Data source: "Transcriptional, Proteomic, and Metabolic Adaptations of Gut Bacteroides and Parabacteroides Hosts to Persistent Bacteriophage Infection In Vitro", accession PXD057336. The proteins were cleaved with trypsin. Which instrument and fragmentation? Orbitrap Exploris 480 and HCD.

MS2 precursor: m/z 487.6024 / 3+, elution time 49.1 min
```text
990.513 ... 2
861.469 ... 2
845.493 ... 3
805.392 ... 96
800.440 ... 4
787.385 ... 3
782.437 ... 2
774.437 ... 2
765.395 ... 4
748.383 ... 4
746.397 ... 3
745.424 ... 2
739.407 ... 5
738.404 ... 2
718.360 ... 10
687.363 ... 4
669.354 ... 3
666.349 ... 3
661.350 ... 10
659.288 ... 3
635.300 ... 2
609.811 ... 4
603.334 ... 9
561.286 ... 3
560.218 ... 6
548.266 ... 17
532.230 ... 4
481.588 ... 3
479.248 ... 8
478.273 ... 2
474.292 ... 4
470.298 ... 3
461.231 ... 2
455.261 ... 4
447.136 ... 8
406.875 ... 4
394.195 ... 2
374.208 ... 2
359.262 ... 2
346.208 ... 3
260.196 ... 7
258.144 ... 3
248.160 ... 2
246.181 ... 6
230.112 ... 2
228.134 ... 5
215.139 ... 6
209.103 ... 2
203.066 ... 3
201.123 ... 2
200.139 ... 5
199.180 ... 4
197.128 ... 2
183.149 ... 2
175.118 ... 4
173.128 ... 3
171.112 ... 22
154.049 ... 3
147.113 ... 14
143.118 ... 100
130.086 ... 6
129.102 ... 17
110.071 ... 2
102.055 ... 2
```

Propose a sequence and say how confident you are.
TQKEISLLSDAQK, probability 0.99

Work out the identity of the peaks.
imm. E (102.055), y1-H2O (129.102), y1-NH3 (130.086), y1 (147.113), b2 (230.112), y2-NH3 (258.144), y3 (346.208), y4 (461.231), y5 (548.266), y6 (661.350), b6-H2O (669.354), b6 (687.363), y7 (774.437), b7-H2O (782.437), b7 (800.440), y8 (861.469)

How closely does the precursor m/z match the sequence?
By calculation the m/z is 487.6034, which means an error of -1.9 ppm.